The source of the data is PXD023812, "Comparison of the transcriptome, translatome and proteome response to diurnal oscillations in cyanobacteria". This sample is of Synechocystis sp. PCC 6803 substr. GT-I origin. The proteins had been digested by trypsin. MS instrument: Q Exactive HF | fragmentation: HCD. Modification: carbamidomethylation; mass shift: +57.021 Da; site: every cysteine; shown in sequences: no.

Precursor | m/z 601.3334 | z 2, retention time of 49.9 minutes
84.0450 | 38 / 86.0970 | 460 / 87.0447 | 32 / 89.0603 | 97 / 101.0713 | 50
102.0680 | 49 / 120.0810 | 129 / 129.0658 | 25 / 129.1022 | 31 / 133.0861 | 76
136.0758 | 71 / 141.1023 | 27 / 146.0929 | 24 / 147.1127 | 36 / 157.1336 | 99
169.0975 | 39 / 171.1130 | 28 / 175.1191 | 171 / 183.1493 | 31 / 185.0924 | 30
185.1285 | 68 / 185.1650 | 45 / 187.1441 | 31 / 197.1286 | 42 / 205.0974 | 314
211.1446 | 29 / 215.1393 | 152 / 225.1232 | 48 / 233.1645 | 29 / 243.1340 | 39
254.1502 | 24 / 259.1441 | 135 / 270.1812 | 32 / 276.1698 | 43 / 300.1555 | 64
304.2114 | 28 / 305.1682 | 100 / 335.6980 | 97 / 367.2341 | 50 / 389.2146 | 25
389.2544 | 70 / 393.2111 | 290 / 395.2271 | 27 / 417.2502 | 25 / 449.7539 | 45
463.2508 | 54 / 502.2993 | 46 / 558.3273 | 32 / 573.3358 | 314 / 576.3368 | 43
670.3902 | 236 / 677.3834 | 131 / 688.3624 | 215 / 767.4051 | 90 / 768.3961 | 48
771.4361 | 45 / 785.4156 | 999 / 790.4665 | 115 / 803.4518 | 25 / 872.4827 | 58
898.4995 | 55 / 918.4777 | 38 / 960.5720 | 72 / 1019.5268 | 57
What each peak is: y7 (785.4156), imm(L/I) (86.0970), y5 (573.3358), b2 (205.0974), y7(2+) (393.2111), y6 (688.3624), y1 (175.1191), imm(F) (120.0810), y7-H2O (767.4051), a4 (389.2544), b9 (898.4995), internal GVLP (367.2341), y7-NH3 (768.3961), y8(2+) (449.7539), a3 (276.1698), imm(E-H2O) (84.0450), internal GVL (270.1812), internal LP-CO (183.1493), internal LP (211.1446), internal GL (171.1130), b4 (417.2502)
Possible sequences:
- FGVLPN(deam)GLVER, probability 0.99
Modified residues: deamidation on N6
Chemical formula: C55H88N14O16
Calculated mass: 1200.6503 Da
Precursor mass error: +1.6 ppm
Explained intensity: 57%
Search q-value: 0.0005
Protein match: Sll1691 protein (sll1691, P73708)
Location: 105-115
Precursor neutral mass: 1200.652 Da
Residues the ladder does not order: F1-G2, G7-V9